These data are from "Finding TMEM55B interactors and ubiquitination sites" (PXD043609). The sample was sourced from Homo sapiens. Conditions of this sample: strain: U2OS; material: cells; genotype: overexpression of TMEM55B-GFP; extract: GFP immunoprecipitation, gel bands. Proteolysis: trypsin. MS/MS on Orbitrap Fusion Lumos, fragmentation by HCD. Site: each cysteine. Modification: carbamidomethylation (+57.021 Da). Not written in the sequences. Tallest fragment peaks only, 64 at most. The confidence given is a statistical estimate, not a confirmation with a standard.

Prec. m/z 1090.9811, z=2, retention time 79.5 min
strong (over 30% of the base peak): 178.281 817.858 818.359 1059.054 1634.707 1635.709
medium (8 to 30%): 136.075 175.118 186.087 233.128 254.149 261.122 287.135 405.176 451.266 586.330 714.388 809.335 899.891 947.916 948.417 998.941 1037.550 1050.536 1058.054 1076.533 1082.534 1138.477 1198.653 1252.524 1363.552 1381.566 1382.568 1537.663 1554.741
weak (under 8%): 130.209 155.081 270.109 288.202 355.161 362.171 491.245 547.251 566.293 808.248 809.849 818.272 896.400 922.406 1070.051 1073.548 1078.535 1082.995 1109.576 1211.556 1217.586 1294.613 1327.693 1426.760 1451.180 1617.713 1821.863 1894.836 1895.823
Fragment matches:
136.08 → immonium Y
175.12 → y1+
186.09 → b2+
254.15 → PGV internal
270.11 → b3-NH3+
287.14 → b3+
288.20 → y2+
362.17 → TPY internal
451.27 → y3+
547.25 → b5+
566.29 → y4+
817.86 → y13++
818.36 → y13++ M+1
922.41 → y6+
947.92 → y15++
948.42 → y15++ M+1
1138.48 → y8+
1252.52 → y9+
1363.55 → y10-H2O+
1381.57 → y10+
1382.57 → y10+ M+1
1537.66 → y12+
1634.71 → y13+
1635.71 → y13+ M+1
1894.84 → y15+
1895.82 → y15+ M+1
Proposed sequence: GQTPYPGVENSEIY(ph)DYLR
Estimated confidence: high
Formula: C94H138N23O35P | Cleavages seen: 12 of 17 | Taxon: Homo sapiens | Observed mass: 2179.948 Da | Order taken from the database: G1-Q2, P4-Y5, G7-V8, S11-E12, I13-Y14